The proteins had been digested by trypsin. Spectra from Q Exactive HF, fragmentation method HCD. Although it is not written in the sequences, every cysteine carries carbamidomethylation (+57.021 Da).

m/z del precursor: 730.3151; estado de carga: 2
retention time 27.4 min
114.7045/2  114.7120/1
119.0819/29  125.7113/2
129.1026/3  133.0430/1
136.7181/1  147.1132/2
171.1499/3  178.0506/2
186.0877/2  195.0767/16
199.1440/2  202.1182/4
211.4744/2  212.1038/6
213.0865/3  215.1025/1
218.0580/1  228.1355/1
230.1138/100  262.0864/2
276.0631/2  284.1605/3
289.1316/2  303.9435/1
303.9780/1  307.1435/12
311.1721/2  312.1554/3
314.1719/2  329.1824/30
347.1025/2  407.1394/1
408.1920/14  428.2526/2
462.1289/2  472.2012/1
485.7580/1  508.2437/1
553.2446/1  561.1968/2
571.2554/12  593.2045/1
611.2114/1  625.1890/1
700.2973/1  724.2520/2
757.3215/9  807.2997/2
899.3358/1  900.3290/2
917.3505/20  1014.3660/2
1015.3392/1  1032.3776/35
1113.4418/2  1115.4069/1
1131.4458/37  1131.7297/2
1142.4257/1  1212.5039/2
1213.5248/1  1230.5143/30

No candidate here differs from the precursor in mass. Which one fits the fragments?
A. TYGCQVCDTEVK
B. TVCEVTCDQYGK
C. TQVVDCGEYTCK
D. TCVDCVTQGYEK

Candidate C: TQVVDCGEYTCK. How many b and y ions does each candidate match? 1 for A, 1 for B, 13 for C and 2 for D.

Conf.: very strong
What each peak is:
- 129.1026: y(1)-H2O+
- 133.0430: immonium C(cam)
- 147.1132: y(1)+
- 171.1499: int. VV-CO
- 199.1440: int. VV
- 202.1182: a(2)+
- 212.1038: b(2)-H2O+
- 213.0865: b(2)-NH3+
- 215.1025: int. VD
- 218.0580: int. CG
- 228.1355: int. QV
- 230.1138: b(2)+
- 262.0864: int. TC
- 276.0631: int. DC
- 289.1316: y(2)-H2O+
- 307.1435: y(2)+
- 311.1721: b(3)-H2O+
- 312.1554: b(3)-NH3+
- 314.1719: int. VVD
- 329.1824: b(3)+
- 347.1025: int. CGE
- 408.1920: y(3)+
- 428.2526: b(4)+
- 462.1289: int. DCGE
- 553.2446: y(4)-H2O+
- 571.2554: y(4)+
- 700.2973: y(5)+
- 757.3215: y(6)+
- 899.3358: y(7)-H2O+
- 900.3290: y(7)-NH3+
- 917.3505: y(7)+
- 1014.3660: y(8)-H2O+
- 1032.3776: y(8)+
- 1113.4418: y(9)-H2O+
- 1131.4458: y(9)+
- 1212.5039: y(10)-H2O+
- 1230.5143: y(10)+